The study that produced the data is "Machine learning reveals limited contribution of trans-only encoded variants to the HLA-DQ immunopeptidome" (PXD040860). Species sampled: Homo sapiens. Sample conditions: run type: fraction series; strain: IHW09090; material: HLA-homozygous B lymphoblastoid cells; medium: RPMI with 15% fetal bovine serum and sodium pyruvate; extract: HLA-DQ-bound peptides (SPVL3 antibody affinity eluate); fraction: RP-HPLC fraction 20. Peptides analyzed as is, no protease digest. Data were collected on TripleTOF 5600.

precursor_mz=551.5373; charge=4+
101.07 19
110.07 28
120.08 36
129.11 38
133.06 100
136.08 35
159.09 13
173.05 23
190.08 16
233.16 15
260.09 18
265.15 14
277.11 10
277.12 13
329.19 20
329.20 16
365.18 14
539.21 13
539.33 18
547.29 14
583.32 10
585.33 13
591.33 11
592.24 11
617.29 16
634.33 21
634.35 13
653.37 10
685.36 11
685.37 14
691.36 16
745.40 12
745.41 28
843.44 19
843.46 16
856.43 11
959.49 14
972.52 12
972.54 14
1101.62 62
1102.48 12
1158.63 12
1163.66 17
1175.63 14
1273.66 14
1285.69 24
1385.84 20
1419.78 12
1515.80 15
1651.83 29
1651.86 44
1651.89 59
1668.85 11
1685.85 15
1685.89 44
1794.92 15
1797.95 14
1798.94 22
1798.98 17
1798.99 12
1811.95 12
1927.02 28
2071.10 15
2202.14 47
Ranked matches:
1) YPREAKVQWKVDNALQSGN (prob. 99%)
Chemical formula: C97H151N29O30
Theoretical neutral mass: 2202.1182 Da
Mass error: +0.9 ppm
Matched intensity: 30%
Bond coverage: 9 of 18
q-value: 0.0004
Labelled peaks:
y(1) 133.06
immonium Y 136.08
immonium W 159.09
y(2)-NH3 173.05
y(2) 190.08
y(3)-NH3 260.09
y(3) 277.11
b(5) 617.29
b(6) 745.40
b(14)^2+ 843.44
b(8) 972.52
b(9) 1158.63
b(14)-NH3 1668.85
b(14) 1685.89
b(15) 1798.98
b(16) 1927.02
b(18) 2071.10